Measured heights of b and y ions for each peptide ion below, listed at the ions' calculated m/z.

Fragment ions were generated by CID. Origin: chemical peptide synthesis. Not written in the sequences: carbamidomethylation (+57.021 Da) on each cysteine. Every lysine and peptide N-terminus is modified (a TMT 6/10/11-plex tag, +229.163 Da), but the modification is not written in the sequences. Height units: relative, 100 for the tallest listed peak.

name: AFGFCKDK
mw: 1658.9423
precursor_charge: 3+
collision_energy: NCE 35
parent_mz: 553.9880
peaks:
- {mz: 301.2073, I: 11, label: "b1"}
- {mz: 376.2757, I: 49, label: "y1"}
- {mz: 424.7839, I: 4, label: "y3(2+)"}
- {mz: 448.2757, I: 7, label: "b2"}
- {mz: 491.3027, I: 7, label: "y2"}
- {mz: 505.2972, I: 14, label: "b3"}
- {mz: 578.3334, I: 7, label: "y5(2+)"}
- {mz: 585.3307, I: 7, label: "b6(2+)"}
- {mz: 606.8442, I: 23, label: "y6(2+)"}
- {mz: 642.8442, I: 100, label: "b7(2+)"}
- {mz: 652.3656, I: 33, label: "b4"}
- {mz: 680.3784, I: 47, label: "y7(2+)"}
- {mz: 812.3962, I: 2, label: "b5"}

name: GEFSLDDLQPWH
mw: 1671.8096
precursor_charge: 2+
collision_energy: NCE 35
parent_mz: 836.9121
peaks:
- {mz: 342.1561, I: 4, label: "y2"}
- {mz: 416.2343, I: 2, label: "b2"}
- {mz: 439.2088, I: 41, label: "y3"}
- {mz: 455.7063, I: 1, label: "y7(2+)"}
- {mz: 563.3027, I: 4, label: "b3"}
- {mz: 567.2674, I: 1, label: "y4"}
- {mz: 629.2986, I: 1, label: "y10(2+)"}
- {mz: 650.3347, I: 5, label: "b4"}
- {mz: 680.3515, I: 22, label: "y5"}
- {mz: 693.8199, I: 5, label: "y11(2+)"}
- {mz: 763.4188, I: 13, label: "b5"}
- {mz: 795.3784, I: 16, label: "y6"}
- {mz: 878.4457, I: 24, label: "b6"}
- {mz: 910.4053, I: 2, label: "y7"}
- {mz: 993.4727, I: 49, label: "b7"}
- {mz: 1023.4894, I: 2, label: "y8"}
- {mz: 1106.5568, I: 16, label: "b8"}
- {mz: 1110.5215, I: 3, label: "y9"}
- {mz: 1234.6154, I: 100, label: "b9"}
- {mz: 1517.7474, I: 15, label: "b11"}

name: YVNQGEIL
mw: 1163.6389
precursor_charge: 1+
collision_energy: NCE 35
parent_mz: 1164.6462
peaks:
- {mz: 393.2336, I: 8, label: "b1"}
- {mz: 492.3019, I: 14, label: "b2"}
- {mz: 606.3448, I: 12, label: "b3"}
- {mz: 673.3515, I: 1, label: "y6"}
- {mz: 734.4034, I: 21, label: "b4"}
- {mz: 791.4249, I: 10, label: "b5"}
- {mz: 920.4675, I: 98, label: "b6"}
- {mz: 1033.5516, I: 100, label: "b7"}

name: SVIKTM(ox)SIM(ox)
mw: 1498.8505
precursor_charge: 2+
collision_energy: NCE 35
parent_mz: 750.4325
peaks:
- {mz: 279.1373, I: 1, label: "y2"}
- {mz: 317.2022, I: 4, label: "b1"}
- {mz: 416.2707, I: 8, label: "b2"}
- {mz: 443.8099, I: 6, label: "b4(2+)"}
- {mz: 494.3338, I: 6, label: "b5(2+)"}
- {mz: 513.2047, I: 1, label: "y4"}
- {mz: 529.3547, I: 9, label: "b3"}
- {mz: 567.8515, I: 12, label: "b6(2+)"}
- {mz: 611.3675, I: 26, label: "b7(2+)"}
- {mz: 614.2524, I: 3, label: "y5"}
- {mz: 667.9095, I: 100, label: "b8(2+)"}
- {mz: 886.6126, I: 8, label: "b4"}
- {mz: 971.5103, I: 7, label: "y6"}
- {mz: 987.6603, I: 4, label: "b5"}
- {mz: 1084.5944, I: 5, label: "y7"}
- {mz: 1134.6957, I: 2, label: "b6"}
- {mz: 1183.6628, I: 2, label: "y8"}
- {mz: 1221.7277, I: 1, label: "b7"}
- {mz: 1334.8118, I: 1, label: "b8"}

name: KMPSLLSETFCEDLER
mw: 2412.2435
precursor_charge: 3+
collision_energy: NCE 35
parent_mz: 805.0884
peaks:
- {mz: 294.2177, I: 9, label: "b1(2+)"}
- {mz: 304.1616, I: 2, label: "y2"}
- {mz: 359.7379, I: 18, label: "b2(2+)"}
- {mz: 408.2643, I: 8, label: "b3(2+)"}
- {mz: 411.1765, I: 1, label: "y6(2+)"}
- {mz: 417.2456, I: 34, label: "y3"}
- {mz: 451.7803, I: 51, label: "b4(2+)"}
- {mz: 508.3224, I: 84, label: "b5(2+)"}
- {mz: 532.2725, I: 18, label: "y4"}
- {mz: 535.2346, I: 2, label: "y8(2+)"}
- {mz: 564.8644, I: 80, label: "b6(2+)"}
- {mz: 587.4281, I: 18, label: "b1"}
- {mz: 599.7559, I: 14, label: "y9(2+)"}
- {mz: 608.3804, I: 43, label: "b7(2+)"}
- {mz: 643.2719, I: 7, label: "y10(2+)"}
- {mz: 661.3151, I: 16, label: "y5"}
- {mz: 672.9017, I: 70, label: "b8(2+)"}
- {mz: 699.8139, I: 8, label: "y11(2+)"}
- {mz: 718.4686, I: 20, label: "b2"}
- {mz: 723.4255, I: 57, label: "b9(2+)"}
- {mz: 756.3560, I: 9, label: "y12(2+)"}
- {mz: 796.9598, I: 4, label: "b10(2+)"}
- {mz: 815.5214, I: 5, label: "b3"}
- {mz: 821.3458, I: 35, label: "y6"}
- {mz: 848.3984, I: 5, label: "y14(2+)"}
- {mz: 876.9751, I: 13, label: "b11(2+)"}
- {mz: 902.5534, I: 6, label: "b4"}
- {mz: 913.9186, I: 2, label: "y15(2+)"}
- {mz: 941.4964, I: 22, label: "b12(2+)"}
- {mz: 968.4142, I: 38, label: "y7"}
- {mz: 999.0098, I: 100, label: "b13(2+)"}
- {mz: 1015.6375, I: 17, label: "b5"}
- {mz: 1055.5519, I: 12, label: "b14(2+)"}
- {mz: 1069.4619, I: 46, label: "y8"}
- {mz: 1120.0731, I: 24, label: "b15(2+)"}
- {mz: 1128.7216, I: 85, label: "b6"}
- {mz: 1198.5045, I: 19, label: "y9"}
- {mz: 1215.7535, I: 6, label: "b7"}
- {mz: 1285.5365, I: 46, label: "y10"}
- {mz: 1344.7961, I: 5, label: "b8"}
- {mz: 1398.6206, I: 17, label: "y11"}
- {mz: 1445.8438, I: 2, label: "b9"}
- {mz: 1511.7046, I: 3, label: "y12"}
- {mz: 1592.9122, I: 1, label: "b10"}
- {mz: 1598.7367, I: 2, label: "y13"}
- {mz: 1695.7894, I: 11, label: "y14"}
- {mz: 1826.8300, I: 3, label: "y15"}

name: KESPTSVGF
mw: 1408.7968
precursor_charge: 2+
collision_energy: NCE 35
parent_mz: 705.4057
peaks:
- {mz: 223.1077, I: 1, label: "y2"}
- {mz: 450.7814, I: 1, label: "b4(2+)"}
- {mz: 501.3052, I: 23, label: "b5(2+)"}
- {mz: 544.8212, I: 100, label: "b6(2+)"}
- {mz: 587.4281, I: 6, label: "b1"}
- {mz: 594.3555, I: 50, label: "b7(2+)"}
- {mz: 607.3086, I: 5, label: "y6"}
- {mz: 622.8661, I: 74, label: "b8(2+)"}
- {mz: 694.3406, I: 2, label: "y7"}
- {mz: 716.4707, I: 9, label: "b2"}
- {mz: 803.5027, I: 10, label: "b3"}
- {mz: 1001.6031, I: 4, label: "b5"}
- {mz: 1088.6353, I: 4, label: "b6"}

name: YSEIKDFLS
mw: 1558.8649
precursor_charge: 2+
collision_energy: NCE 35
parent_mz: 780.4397
peaks:
- {mz: 393.2336, I: 7, label: "b1"}
- {mz: 480.2656, I: 3, label: "b2"}
- {mz: 540.3287, I: 9, label: "b5(2+)"}
- {mz: 597.8422, I: 100, label: "b6(2+)"}
- {mz: 609.3082, I: 11, label: "b3"}
- {mz: 671.3764, I: 61, label: "b7(2+)"}
- {mz: 722.3922, I: 4, label: "b4"}
- {mz: 727.9184, I: 59, label: "b8(2+)"}
- {mz: 838.4872, I: 6, label: "y5"}
- {mz: 951.5712, I: 9, label: "y6"}
- {mz: 1080.6139, I: 3, label: "y7"}
- {mz: 1167.6459, I: 10, label: "y8"}

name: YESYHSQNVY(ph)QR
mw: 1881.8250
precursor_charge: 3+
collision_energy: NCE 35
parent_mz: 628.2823
peaks:
- {mz: 273.6072, I: 4, label: "y3(2+)"}
- {mz: 303.1775, I: 6, label: "y2"}
- {mz: 323.1414, I: 1, label: "y4(2+)"}
- {mz: 380.1629, I: 1, label: "y5(2+)"}
- {mz: 393.2336, I: 3, label: "b1"}
- {mz: 444.1922, I: 2, label: "y6(2+)"}
- {mz: 455.2188, I: 47, label: "b5(2+)"}
- {mz: 487.7082, I: 8, label: "y7(2+)"}
- {mz: 498.7349, I: 47, label: "b6(2+)"}
- {mz: 522.2761, I: 18, label: "b2"}
- {mz: 546.2072, I: 44, label: "y3"}
- {mz: 556.2377, I: 27, label: "y8(2+)"}
- {mz: 562.7642, I: 32, label: "b7(2+)"}
- {mz: 609.3082, I: 75, label: "b3"}
- {mz: 619.7856, I: 100, label: "b8(2+)"}
- {mz: 637.7693, I: 3, label: "y9(2+)"}
- {mz: 645.2756, I: 21, label: "y4"}
- {mz: 669.3198, I: 33, label: "b9(2+)"}
- {mz: 681.2853, I: 10, label: "y10(2+)"}
- {mz: 745.8066, I: 7, label: "y11(2+)"}
- {mz: 759.3185, I: 50, label: "y5"}
- {mz: 772.3715, I: 85, label: "b4"}
- {mz: 790.8347, I: 12, label: "b10(2+)"}
- {mz: 854.8640, I: 15, label: "b11(2+)"}
- {mz: 887.3771, I: 3, label: "y6"}
- {mz: 909.4304, I: 19, label: "b5"}
- {mz: 974.4091, I: 49, label: "y7"}
- {mz: 996.4624, I: 4, label: "b6"}
- {mz: 1111.4680, I: 1, label: "y8"}

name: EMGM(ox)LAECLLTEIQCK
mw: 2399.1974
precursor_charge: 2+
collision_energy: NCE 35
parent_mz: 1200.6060
peaks:
- {mz: 536.3064, I: 29, label: "y2"}
- {mz: 547.2748, I: 14, label: "b3"}
- {mz: 664.3650, I: 43, label: "y3"}
- {mz: 777.4490, I: 43, label: "y4"}
- {mz: 807.3942, I: 14, label: "b5"}
- {mz: 878.4313, I: 14, label: "b6"}
- {mz: 906.4916, I: 43, label: "y5"}
- {mz: 1007.4739, I: 100, label: "b7"}
- {mz: 1120.6234, I: 43, label: "y7"}
- {mz: 1233.7074, I: 14, label: "y8"}
- {mz: 1280.5886, I: 14, label: "b9"}
- {mz: 1393.6727, I: 71, label: "b10"}
- {mz: 1522.7806, I: 29, label: "y10"}
- {mz: 1593.8177, I: 43, label: "y11"}
- {mz: 1706.9019, I: 14, label: "y12"}

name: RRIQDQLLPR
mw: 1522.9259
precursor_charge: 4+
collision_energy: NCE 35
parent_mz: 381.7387
peaks:
- {mz: 175.1190, I: 4, label: "y1"}
- {mz: 261.8432, I: 3, label: "b4(3+)"}
- {mz: 272.1717, I: 17, label: "y2"}
- {mz: 300.1855, I: 100, label: "b5(3+)"}
- {mz: 342.8717, I: 15, label: "b6(3+)"}
- {mz: 371.2163, I: 7, label: "y6(2+)"}
- {mz: 392.2612, I: 1, label: "b4(2+)"}
- {mz: 418.2611, I: 3, label: "b8(3+)"}
- {mz: 449.7747, I: 7, label: "b5(2+)"}
- {mz: 450.6120, I: 2, label: "b9(3+)"}
- {mz: 498.3398, I: 3, label: "y4"}
- {mz: 513.8040, I: 5, label: "b6(2+)"}
- {mz: 570.3459, I: 9, label: "b7(2+)"}
- {mz: 626.3984, I: 16, label: "y5"}

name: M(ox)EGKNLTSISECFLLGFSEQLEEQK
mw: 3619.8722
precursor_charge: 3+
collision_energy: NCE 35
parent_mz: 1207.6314
peaks:
- {mz: 376.2757, I: 14, label: "y1"}
- {mz: 377.2056, I: 3, label: "b1"}
- {mz: 504.3343, I: 5, label: "y2"}
- {mz: 624.8547, I: 3, label: "b7(2+)"}
- {mz: 633.3769, I: 11, label: "y3"}
- {mz: 668.3708, I: 5, label: "b8(2+)"}
- {mz: 683.8562, I: 3, label: "y9(2+)"}
- {mz: 712.3669, I: 3, label: "y10(2+)"}
- {mz: 724.9128, I: 8, label: "b9(2+)"}
- {mz: 762.4195, I: 16, label: "y4"}
- {mz: 768.4288, I: 3, label: "b10(2+)"}
- {mz: 768.9090, I: 5, label: "y11(2+)"}
- {mz: 825.4510, I: 3, label: "y12(2+)"}
- {mz: 832.9501, I: 16, label: "b11(2+)"}
- {mz: 875.5035, I: 19, label: "y5"}
- {mz: 898.9852, I: 8, label: "y13(2+)"}
- {mz: 912.9655, I: 24, label: "b12(2+)"}
- {mz: 979.0005, I: 8, label: "y14(2+)"}
- {mz: 986.4996, I: 46, label: "b13(2+)"}
- {mz: 1003.5621, I: 16, label: "y6"}
- {mz: 1034.5704, I: 5, label: "b5"}
- {mz: 1043.0416, I: 51, label: "b14(2+)"}
- {mz: 1043.5219, I: 65, label: "y15(2+)"}
- {mz: 1087.0378, I: 16, label: "y16(2+)"}
- {mz: 1099.5837, I: 100, label: "b15(2+)"}
- {mz: 1128.0945, I: 51, label: "b16(2+)"}
- {mz: 1132.6047, I: 24, label: "y7"}
- {mz: 1143.5800, I: 76, label: "y17(2+)"}
- {mz: 1147.6545, I: 22, label: "b6"}
- {mz: 1187.0959, I: 65, label: "y18(2+)"}
- {mz: 1219.6367, I: 41, label: "y8"}
- {mz: 1245.1447, I: 11, label: "b18(2+)"}
- {mz: 1248.7023, I: 5, label: "b7"}
- {mz: 1309.6660, I: 22, label: "b19(2+)"}
- {mz: 1335.7343, I: 5, label: "b8"}
- {mz: 1351.1832, I: 5, label: "y21(2+)"}
- {mz: 1366.7052, I: 30, label: "y9"}
- {mz: 1373.6952, I: 19, label: "b20(2+)"}
- {mz: 1423.7267, I: 76, label: "y10"}
- {mz: 1430.2373, I: 8, label: "b21(2+)"}
- {mz: 1448.8184, I: 8, label: "b9"}
- {mz: 1494.7585, I: 5, label: "b22(2+)"}
- {mz: 1535.8503, I: 11, label: "b10"}
- {mz: 1536.8107, I: 22, label: "y11"}
- {mz: 1559.2799, I: 24, label: "b23(2+)"}
- {mz: 1623.3092, I: 24, label: "b24(2+)"}
- {mz: 1649.8948, I: 14, label: "y12"}
- {mz: 1664.8929, I: 5, label: "b11"}
- {mz: 1796.9631, I: 5, label: "y13"}
- {mz: 1956.9938, I: 3, label: "y14"}

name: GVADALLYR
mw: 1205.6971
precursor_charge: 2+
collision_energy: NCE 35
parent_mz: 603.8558
peaks:
- {mz: 175.1190, I: 2, label: "y1"}
- {mz: 287.1917, I: 4, label: "b1"}
- {mz: 338.1823, I: 2, label: "y2"}
- {mz: 386.2601, I: 6, label: "b2"}
- {mz: 451.2664, I: 2, label: "y3"}
- {mz: 457.2972, I: 5, label: "b3"}
- {mz: 564.3504, I: 2, label: "y4"}
- {mz: 572.3242, I: 97, label: "b4"}
- {mz: 635.3875, I: 100, label: "y5"}
- {mz: 643.3613, I: 10, label: "b5"}
- {mz: 750.4145, I: 4, label: "y6"}
- {mz: 756.4453, I: 27, label: "b6"}
- {mz: 821.4516, I: 9, label: "y7"}
- {mz: 869.5294, I: 29, label: "b7"}
- {mz: 920.5200, I: 3, label: "y8"}
- {mz: 1032.5928, I: 11, label: "b8"}

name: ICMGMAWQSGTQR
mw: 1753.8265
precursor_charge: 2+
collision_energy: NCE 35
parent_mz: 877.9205
peaks:
- {mz: 343.2543, I: 38, label: "b1"}
- {mz: 404.2252, I: 3, label: "y3"}
- {mz: 461.2467, I: 6, label: "y4"}
- {mz: 467.2305, I: 3, label: "y8(2+)"}
- {mz: 503.2849, I: 38, label: "b2"}
- {mz: 532.7507, I: 6, label: "y9(2+)"}
- {mz: 548.2787, I: 16, label: "y5"}
- {mz: 561.2615, I: 1, label: "y10(2+)"}
- {mz: 626.7817, I: 3, label: "y11(2+)"}
- {mz: 634.3254, I: 19, label: "b3"}
- {mz: 676.3373, I: 22, label: "y6"}
- {mz: 691.3469, I: 34, label: "b4"}
- {mz: 706.7971, I: 3, label: "y12(2+)"}
- {mz: 822.3873, I: 87, label: "b5"}
- {mz: 862.4166, I: 56, label: "y7"}
- {mz: 893.4244, I: 62, label: "b6"}
- {mz: 933.4537, I: 37, label: "y8"}
- {mz: 1064.4941, I: 13, label: "y9"}
- {mz: 1079.5038, I: 43, label: "b7"}
- {mz: 1121.5156, I: 54, label: "y10"}
- {mz: 1207.5624, I: 47, label: "b8"}
- {mz: 1252.5562, I: 35, label: "y11"}
- {mz: 1294.5944, I: 15, label: "b9"}
- {mz: 1351.6158, I: 6, label: "b10"}
- {mz: 1412.5868, I: 100, label: "y12"}
- {mz: 1452.6636, I: 6, label: "b11"}
- {mz: 1580.7222, I: 18, label: "b12"}

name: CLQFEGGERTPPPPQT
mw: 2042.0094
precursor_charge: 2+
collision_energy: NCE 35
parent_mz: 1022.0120
peaks:
- {mz: 345.1768, I: 6, label: "y3"}
- {mz: 390.2009, I: 14, label: "b1"}
- {mz: 442.2296, I: 41, label: "y4"}
- {mz: 503.2849, I: 11, label: "b2"}
- {mz: 539.2824, I: 30, label: "y5"}
- {mz: 540.2776, I: 4, label: "y10(2+)"}
- {mz: 631.3435, I: 25, label: "b3"}
- {mz: 636.3351, I: 58, label: "y6"}
- {mz: 653.8242, I: 3, label: "b9(2+)"}
- {mz: 704.3480, I: 3, label: "b10(2+)"}
- {mz: 737.3828, I: 5, label: "y7"}
- {mz: 752.8745, I: 7, label: "b11(2+)"}
- {mz: 770.8732, I: 2, label: "y14(2+)"}
- {mz: 778.4119, I: 16, label: "b4"}
- {mz: 801.4008, I: 44, label: "b12(2+)"}
- {mz: 849.9272, I: 65, label: "b13(2+)"}
- {mz: 893.4839, I: 26, label: "y8"}
- {mz: 898.4536, I: 11, label: "b14(2+)"}
- {mz: 907.4545, I: 47, label: "b5"}
- {mz: 962.4828, I: 100, label: "b15(2+)"}
- {mz: 964.4760, I: 25, label: "b6"}
- {mz: 1079.5480, I: 6, label: "y10"}
- {mz: 1136.5695, I: 49, label: "y11"}
- {mz: 1150.5400, I: 28, label: "b8"}
- {mz: 1265.6121, I: 21, label: "y12"}
- {mz: 1306.6411, I: 23, label: "b9"}
- {mz: 1407.6888, I: 84, label: "b10"}
- {mz: 1412.6804, I: 28, label: "y13"}
- {mz: 1504.7416, I: 9, label: "b11"}
- {mz: 1540.7390, I: 16, label: "y14"}
- {mz: 1601.7943, I: 13, label: "b12"}
- {mz: 1653.8231, I: 13, label: "y15"}
- {mz: 1698.8472, I: 2, label: "b13"}
- {mz: 1795.8999, I: 2, label: "b14"}